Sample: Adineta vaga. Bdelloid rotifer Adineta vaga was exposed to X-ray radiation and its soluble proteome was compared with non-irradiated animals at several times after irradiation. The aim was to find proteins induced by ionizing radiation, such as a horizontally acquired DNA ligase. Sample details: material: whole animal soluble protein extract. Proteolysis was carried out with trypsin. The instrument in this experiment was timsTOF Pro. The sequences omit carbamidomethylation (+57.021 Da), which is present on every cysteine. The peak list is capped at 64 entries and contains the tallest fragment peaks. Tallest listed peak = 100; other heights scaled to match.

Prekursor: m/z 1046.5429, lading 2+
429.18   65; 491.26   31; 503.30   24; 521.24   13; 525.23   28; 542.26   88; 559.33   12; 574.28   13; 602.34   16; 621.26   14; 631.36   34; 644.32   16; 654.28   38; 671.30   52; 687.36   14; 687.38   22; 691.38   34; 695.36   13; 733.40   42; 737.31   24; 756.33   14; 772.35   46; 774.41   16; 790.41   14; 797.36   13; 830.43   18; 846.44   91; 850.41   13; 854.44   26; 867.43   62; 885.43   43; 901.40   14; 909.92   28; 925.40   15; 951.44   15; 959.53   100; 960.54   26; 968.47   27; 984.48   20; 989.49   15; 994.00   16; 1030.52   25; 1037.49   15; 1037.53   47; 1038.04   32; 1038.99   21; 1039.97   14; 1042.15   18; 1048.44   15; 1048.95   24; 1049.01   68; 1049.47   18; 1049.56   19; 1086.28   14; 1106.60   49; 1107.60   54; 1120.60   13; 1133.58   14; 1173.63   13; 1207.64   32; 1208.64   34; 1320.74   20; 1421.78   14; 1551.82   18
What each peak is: y4 (503.30), y5 +Q (631.36), y7 +NT (846.44), y8 +L (959.53), y9 +F (1106.60), y10 +T (1207.64), y11 +L (1320.74), y12 +T (1421.78), b4 (429.18), b5 +I (542.26), b6 +E (671.30), b7 +T (772.35), b8 +L (885.43), b5-17 (525.23), b6-17 (654.28), b8-18 (867.43), b9-18 (968.47), prec-18^2 (1037.53), y9 iso1 (1107.60), y10 iso1 (1208.64)
Potential peptides: {"NGQEIETLTFLNTQLQSR": "high"}
Molecular formula: C89H146N26O32
Precursor mass error: +5.5 ppm
Matched intensity: 52%
Backbone bonds with an ion: 10 of 17
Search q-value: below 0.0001
Measured neutral mass: 2091.071 Da
Order not fixed by the main ion series: N1-E4, N12-T13, L15-R18